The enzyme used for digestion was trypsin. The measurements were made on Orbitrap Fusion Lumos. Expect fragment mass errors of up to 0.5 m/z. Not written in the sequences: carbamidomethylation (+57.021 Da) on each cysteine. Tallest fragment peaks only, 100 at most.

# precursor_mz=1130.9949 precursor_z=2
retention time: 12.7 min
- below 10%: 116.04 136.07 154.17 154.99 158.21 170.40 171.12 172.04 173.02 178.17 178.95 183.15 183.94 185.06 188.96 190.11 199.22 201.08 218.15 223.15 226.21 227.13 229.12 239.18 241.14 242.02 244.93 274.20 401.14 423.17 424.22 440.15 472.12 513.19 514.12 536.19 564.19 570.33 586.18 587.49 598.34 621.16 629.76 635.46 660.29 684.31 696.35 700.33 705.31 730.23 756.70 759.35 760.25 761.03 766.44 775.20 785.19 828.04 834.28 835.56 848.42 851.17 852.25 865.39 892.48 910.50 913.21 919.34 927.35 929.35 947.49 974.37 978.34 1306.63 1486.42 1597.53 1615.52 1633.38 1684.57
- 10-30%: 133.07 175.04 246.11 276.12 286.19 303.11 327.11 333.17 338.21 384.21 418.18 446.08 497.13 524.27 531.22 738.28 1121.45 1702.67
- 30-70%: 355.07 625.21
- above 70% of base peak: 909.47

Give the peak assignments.
175.04 = y1, 338.21 = y2, 524.27 = y3, 625.21 = y4, 738.28 = y5, 909.47 = y7, 1121.45 = y9, 1702.67 = y14, 171.12 = b2, 286.19 = b3, 446.08 = b4, 775.20 = b7, 1684.57 = y14-H2O, 418.18 = a4, 531.22 = a5, 136.07 = imm. Y, 910.50 = y7 isotope

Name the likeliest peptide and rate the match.
LGDCISEDSYPDGNITWYR (firm)

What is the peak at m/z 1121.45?
The ion y9 gives the peak at m/z 1121.45; it corresponds to the last 9 residues (PDGNITWYR), charge 1+.

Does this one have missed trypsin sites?
The peptide contains none.

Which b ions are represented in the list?
b2, b3, b4 and b7.

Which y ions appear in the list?
y1, y2, y3, y4, y5, y7, y9 and y14.